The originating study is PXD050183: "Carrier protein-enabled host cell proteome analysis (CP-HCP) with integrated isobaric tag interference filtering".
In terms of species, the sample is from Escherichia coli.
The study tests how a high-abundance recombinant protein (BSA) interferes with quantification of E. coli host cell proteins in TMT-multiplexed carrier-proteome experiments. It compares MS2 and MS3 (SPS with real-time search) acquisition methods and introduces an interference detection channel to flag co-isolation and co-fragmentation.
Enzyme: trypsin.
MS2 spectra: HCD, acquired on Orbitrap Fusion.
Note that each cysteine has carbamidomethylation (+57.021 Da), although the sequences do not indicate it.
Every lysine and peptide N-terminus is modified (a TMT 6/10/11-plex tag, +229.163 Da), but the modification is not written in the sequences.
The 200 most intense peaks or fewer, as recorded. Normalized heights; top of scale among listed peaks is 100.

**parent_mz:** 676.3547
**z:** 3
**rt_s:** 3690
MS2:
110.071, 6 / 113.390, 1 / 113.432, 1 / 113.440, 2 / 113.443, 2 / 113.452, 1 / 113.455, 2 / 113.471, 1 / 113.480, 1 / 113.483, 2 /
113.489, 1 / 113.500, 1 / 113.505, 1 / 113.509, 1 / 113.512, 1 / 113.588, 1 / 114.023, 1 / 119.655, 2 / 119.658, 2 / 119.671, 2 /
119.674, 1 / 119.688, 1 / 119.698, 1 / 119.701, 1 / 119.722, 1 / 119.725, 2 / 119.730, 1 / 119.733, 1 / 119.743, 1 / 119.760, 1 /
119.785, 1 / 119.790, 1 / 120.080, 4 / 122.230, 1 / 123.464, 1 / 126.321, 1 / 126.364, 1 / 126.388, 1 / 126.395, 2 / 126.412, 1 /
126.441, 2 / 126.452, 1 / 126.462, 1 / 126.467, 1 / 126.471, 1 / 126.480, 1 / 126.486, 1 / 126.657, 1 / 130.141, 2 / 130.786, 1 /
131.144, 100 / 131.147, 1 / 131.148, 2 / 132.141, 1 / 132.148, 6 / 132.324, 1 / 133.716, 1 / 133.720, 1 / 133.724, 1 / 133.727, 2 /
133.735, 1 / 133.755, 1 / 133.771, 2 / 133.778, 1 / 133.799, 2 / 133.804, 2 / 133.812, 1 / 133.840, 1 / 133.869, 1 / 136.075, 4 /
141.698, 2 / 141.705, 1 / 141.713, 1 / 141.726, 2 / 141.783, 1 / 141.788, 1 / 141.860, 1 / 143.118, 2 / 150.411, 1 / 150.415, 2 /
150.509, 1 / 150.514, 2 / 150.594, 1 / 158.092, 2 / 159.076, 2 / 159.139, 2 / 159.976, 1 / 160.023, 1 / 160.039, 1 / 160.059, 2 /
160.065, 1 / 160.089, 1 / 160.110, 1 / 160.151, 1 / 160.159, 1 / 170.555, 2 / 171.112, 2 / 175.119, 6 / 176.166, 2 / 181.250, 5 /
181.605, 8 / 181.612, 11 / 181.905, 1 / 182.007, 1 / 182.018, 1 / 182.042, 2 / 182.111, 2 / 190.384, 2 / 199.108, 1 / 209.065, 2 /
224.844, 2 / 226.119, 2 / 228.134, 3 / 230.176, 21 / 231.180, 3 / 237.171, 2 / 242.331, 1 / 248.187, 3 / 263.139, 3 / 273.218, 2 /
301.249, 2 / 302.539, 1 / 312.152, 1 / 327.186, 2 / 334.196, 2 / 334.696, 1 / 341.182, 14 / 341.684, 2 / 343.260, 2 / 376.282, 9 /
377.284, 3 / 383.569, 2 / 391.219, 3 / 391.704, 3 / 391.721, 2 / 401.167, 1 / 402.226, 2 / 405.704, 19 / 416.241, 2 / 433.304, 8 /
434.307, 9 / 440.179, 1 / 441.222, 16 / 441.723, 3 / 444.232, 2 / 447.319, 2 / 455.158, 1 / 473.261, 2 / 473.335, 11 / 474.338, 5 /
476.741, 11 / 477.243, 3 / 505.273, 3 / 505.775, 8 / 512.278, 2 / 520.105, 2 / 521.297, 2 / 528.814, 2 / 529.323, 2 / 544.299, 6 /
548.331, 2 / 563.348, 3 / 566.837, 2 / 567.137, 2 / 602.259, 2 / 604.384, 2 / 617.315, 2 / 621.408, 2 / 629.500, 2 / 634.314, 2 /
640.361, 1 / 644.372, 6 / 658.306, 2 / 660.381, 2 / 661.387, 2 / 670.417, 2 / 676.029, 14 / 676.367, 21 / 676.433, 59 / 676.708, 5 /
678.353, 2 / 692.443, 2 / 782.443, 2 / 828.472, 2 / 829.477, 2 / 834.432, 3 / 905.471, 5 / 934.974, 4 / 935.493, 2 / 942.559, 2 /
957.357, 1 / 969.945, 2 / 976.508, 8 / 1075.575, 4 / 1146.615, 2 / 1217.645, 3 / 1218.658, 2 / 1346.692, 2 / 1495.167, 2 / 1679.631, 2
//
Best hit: GDAAHEAAVAANVAMLMR
How sure: 99%
Formula: C82[13C]4H144N25[15N]O26S2
Share of listed intensity explained: 33%
Backbone bonds with an ion: 11 of 17
Protein: Bifunctional protein TrpGD (trpGD, P00904)
Protein positions: 480-497
Species: Escherichia coli
Residues whose order the peaks leave open: G1-D2, N12-M17
Labelled peaks:
ion	m/z
imm H	110.071
reporter ion	130.141
reporter ion	131.144
reporter ion	131.147
reporter ion	131.148
y1-NH3	158.092
y1	175.119
b5 2+	341.182
b5 2+ isotope	341.684
b2	402.226
b6 2+	405.704
b7 2+	441.222
b7 2+ isotope	441.723
b3	473.261
b8 2+	476.741
b8 2+ isotope	477.243
b4	544.299
y7	834.432
y8	905.471
y9	976.508
y10	1075.575
y11	1146.615
y12	1217.645
y12 isotope	1218.658
y13	1346.692